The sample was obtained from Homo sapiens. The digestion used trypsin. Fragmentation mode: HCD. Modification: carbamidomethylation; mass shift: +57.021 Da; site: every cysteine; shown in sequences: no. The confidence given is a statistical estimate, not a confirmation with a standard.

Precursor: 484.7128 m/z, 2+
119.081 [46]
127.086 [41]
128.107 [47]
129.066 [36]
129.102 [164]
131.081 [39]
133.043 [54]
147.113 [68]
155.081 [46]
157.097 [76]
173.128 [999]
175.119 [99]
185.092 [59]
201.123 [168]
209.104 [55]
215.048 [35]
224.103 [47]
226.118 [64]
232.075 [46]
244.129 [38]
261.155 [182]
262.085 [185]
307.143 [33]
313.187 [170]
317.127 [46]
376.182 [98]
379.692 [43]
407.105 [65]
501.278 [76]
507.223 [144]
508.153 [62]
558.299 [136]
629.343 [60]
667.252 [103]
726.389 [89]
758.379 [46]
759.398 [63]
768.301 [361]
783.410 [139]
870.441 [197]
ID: TVTCMDNK
Confidence in the match: very high, 99%
Also possible: n/a
Chemical formula: C37H65N11O15S2 | Theoretical neutral mass: 967.4103 Da | Precursor mass error: +0.8 ppm | Matched intensity: 59% | Cleavages seen: 6 of 7 | Taxon: Homo sapiens | Measured neutral mass: 967.411 Da | Residues whose order the peaks leave open: T1-V2
Ion assignments:
ion	m/z
a_2	173.128
y_6	768.301
internal TC	262.085
y_2	261.155
b_2	201.123
y_1-18	129.102
y_4	507.223
y_5	667.252
y_3	376.182
y_1	147.113
internal CMD	407.105
internal TCMD	508.153
imm C(cam)	133.043
y_2-17	244.129